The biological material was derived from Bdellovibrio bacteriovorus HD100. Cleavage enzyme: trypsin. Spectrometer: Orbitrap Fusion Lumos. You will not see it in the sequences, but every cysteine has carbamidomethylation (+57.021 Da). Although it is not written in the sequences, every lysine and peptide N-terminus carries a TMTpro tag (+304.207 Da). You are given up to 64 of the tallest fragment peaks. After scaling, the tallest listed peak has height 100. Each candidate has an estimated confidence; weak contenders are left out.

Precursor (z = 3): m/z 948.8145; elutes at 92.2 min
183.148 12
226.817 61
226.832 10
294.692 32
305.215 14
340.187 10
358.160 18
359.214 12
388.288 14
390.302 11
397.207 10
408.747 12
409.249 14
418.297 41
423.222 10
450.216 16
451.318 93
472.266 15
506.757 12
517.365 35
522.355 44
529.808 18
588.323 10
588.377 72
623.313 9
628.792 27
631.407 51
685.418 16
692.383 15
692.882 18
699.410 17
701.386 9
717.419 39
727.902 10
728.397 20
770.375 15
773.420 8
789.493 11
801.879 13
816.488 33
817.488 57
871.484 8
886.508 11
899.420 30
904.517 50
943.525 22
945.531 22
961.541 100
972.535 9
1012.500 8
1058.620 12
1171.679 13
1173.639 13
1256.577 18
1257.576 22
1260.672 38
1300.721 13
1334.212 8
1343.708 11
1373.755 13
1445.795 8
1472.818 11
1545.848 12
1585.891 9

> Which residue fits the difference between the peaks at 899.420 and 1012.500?
Between the peaks lies a gap of 113.080, matching leucine or isoleucine (L/I), for which the residue mass is 113.084.

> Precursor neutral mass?
2843.422 Da, i.e. (m/z − 1.00728) × 3.

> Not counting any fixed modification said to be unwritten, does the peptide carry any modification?
Yes, as follows: oxidation on M1.

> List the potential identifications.
M[Oxidation]GNFELEDLMTSALTDAYAK
Posterior probability: 0.99

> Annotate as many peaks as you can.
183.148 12 unknown
226.817 61 unknown
226.832 10 unknown
294.692 32 unknown
305.215 14 intact tag
340.187 10 unknown
358.160 18 unknown
359.214 12 unknown
388.288 14 unknown
390.302 11 unknown
397.207 10 unknown
408.747 12 unknown
409.249 14 unknown
418.297 41 unknown
423.222 10 unknown
450.216 16 unknown
451.318 93 y1
472.266 15 unknown
506.757 12 unknown
517.365 35 unknown
522.355 44 y2
529.808 18 unknown
588.323 10 unknown
588.377 72 unknown
623.313 9 b3
628.792 27 unknown
631.407 51 unknown
685.418 16 y3
692.383 15 unknown
692.882 18 unknown
699.410 17 unknown
701.386 9 unknown
717.419 39 unknown
727.902 10 unknown
728.397 20 unknown
770.375 15 b4
773.420 8 unknown
789.493 11 unknown
801.879 13 unknown
816.488 33 unknown
817.488 57 unknown
871.484 8 y5
886.508 11 unknown
899.420 30 b5
904.517 50 unknown
943.525 22 unknown
945.531 22 unknown
961.541 100 unknown
972.535 9 y6
1012.500 8 b6
1058.620 12 unknown
1171.679 13 unknown
1173.639 13 unknown
1256.577 18 b8
1257.576 22 b8 isotope
1260.672 38 unknown
1300.721 13 unknown
1334.212 8 unknown
1343.708 11 unknown
1373.755 13 unknown
1445.795 8 unknown
1472.818 11 unknown
1545.848 12 unknown
1585.891 9 unknown